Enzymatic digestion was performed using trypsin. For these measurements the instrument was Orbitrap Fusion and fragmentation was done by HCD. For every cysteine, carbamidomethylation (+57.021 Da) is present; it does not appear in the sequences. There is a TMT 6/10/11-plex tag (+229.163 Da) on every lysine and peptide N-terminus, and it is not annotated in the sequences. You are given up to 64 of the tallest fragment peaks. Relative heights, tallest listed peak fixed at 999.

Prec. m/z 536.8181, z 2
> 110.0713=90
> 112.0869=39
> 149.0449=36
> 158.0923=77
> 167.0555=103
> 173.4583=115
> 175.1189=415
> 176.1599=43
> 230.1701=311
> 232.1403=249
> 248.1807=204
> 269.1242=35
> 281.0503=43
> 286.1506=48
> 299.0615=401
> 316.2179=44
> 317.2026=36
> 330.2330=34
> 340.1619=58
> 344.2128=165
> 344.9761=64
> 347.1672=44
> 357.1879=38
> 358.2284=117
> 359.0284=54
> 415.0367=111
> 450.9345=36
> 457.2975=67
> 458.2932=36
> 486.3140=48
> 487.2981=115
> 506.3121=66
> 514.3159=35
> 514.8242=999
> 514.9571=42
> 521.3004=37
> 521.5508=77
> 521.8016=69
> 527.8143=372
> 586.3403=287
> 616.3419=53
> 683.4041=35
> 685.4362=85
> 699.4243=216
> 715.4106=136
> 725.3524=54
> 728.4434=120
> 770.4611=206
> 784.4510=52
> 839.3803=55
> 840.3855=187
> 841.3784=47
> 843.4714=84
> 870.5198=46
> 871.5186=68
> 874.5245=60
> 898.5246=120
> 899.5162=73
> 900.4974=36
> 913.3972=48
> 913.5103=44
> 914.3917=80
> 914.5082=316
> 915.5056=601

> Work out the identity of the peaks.
y(1)+ +R at 175.1189 | y(4)+ +IAQ at 487.2981 | y(5)+ +E at 616.3419 | y(6)+ +V at 715.4106 | b(1)+ +Q at 358.2284 | b(2)+ +V at 457.2975 | b(3)+ +E at 586.3403 | b(4)+ +I at 699.4243 | b(5)+ +A at 770.4611 | b(6)+ +Q at 898.5246 | y(1)-NH3+ at 158.0923 | y(2)-NH3+ at 286.1506 | y(3)-NH3+ at 357.1879 | a(1)+ at 330.2330 | a(6)+ at 870.5198 | parent-H2O++ at 527.8143 | immonium R-NH3 at 112.0869 | intact tag at 230.1701

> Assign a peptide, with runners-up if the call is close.
QVEIAQR (prob. 99%)

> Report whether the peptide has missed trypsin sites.
Zero.

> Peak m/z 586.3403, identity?
It is b(3)+ at m/z 586.3403: the first 3 residues (QVE), charge 1+.

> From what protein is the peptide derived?
Argininosuccinate synthase (ASS1, P00966), residues 102 to 108.

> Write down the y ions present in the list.
y1, y4, y5 and y6.